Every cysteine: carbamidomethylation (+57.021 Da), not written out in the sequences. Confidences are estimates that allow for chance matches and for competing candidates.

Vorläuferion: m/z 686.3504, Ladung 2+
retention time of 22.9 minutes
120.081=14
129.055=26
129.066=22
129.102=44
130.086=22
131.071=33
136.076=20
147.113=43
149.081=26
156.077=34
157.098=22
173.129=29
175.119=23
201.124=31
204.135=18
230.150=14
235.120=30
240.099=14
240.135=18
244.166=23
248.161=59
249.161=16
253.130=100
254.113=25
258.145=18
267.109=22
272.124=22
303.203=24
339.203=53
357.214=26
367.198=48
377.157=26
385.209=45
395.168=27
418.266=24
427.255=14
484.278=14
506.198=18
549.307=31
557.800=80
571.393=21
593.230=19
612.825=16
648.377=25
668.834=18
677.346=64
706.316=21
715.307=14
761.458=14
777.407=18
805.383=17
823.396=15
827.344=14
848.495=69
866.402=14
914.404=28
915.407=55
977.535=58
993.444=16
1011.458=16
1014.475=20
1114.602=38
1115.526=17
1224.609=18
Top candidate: EQHESIVMGLTK, 0.99
PTMs: none
Molecular formula: C58H98N16O20S
Calculated monoisotopic mass: 1370.6864 Da
Explained intensity: 48%
Bond coverage: 10 of 11
Protein: Centrosomal protein of 152 kDa (CEP152, O94986)
Residues: 357-368
Protein's organism: Homo sapiens
Neutral mass: 1370.686 Da
Stretches of unproven order: E1-Q2
Fragment annotation:
557.800: y10(2+)
848.495: y8
677.346: p-H2O(2+)
248.161: y2
977.535: y9
129.102: y1-H2O
147.113: y1
1114.602: y10
201.124: SI internal
549.307: y5
173.129: SI-CO internal
395.168: b3
377.157: b3-H2O
648.377: y6
418.266: y4
267.109: HE internal
130.086: y1-NH3
706.316: b6-H2O
593.230: b5-H2O
506.198: b4-H2O
805.383: b7-H2O
993.444: b9-H2O
1011.458: b9
612.825: y11-H2O(2+)
823.396: b7
230.150: y2-H2O
761.458: y7
240.099: b2-H2O

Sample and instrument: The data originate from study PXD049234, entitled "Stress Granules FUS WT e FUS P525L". Source organism: Homo sapiens. Experimental condition: material: stress granule immunoprecipitate; genotype: FUS P525L; treatment: anti-GFP pull-down (GFP-G3BP1); stress: sodium arsenite 0.5 mM. Digestion protease: trypsin. Precursors were fragmented using HCD; instrument: Orbitrap Exploris 480.